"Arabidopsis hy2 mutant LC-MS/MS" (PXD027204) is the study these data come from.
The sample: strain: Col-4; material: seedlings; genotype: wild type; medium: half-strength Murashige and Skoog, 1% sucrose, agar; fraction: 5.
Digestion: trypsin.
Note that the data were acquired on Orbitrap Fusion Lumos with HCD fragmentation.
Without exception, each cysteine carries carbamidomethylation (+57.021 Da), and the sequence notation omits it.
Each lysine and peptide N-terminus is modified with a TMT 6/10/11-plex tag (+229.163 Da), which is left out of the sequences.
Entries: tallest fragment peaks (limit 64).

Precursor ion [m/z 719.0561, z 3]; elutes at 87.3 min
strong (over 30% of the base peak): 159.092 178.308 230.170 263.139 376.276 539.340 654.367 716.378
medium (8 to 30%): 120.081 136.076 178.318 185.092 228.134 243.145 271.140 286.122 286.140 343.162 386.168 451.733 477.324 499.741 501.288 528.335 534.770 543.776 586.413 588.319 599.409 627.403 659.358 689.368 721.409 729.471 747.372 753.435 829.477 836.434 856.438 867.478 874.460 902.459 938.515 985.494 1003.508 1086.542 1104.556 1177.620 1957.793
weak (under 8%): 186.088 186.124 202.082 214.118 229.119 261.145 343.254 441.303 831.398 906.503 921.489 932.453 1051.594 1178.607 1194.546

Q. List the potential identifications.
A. VGDSAGWTTIANVDYK (99%)

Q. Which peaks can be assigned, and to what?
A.
Y immonium 136.08
W immonium 159.09
internal-AN 186.09
internal-NV-CO 186.12
internal-NV 214.12
cleaved tag 230.17
y1 376.28
b3 501.29
y2 539.34
b4 588.32
y3 654.37
b5 659.36
b6 716.38
y4 753.44
y5 867.48
a7 874.46
b7 902.46
y6-NH3 921.49
y6 938.52
b8-H2O 985.49
b8 1003.51
y7 1051.59
b9-H2O 1086.54
b9 1104.56

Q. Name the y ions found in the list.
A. y1, y2, y3, y4, y5, y6 and y7.

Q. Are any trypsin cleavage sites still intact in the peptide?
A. There are none.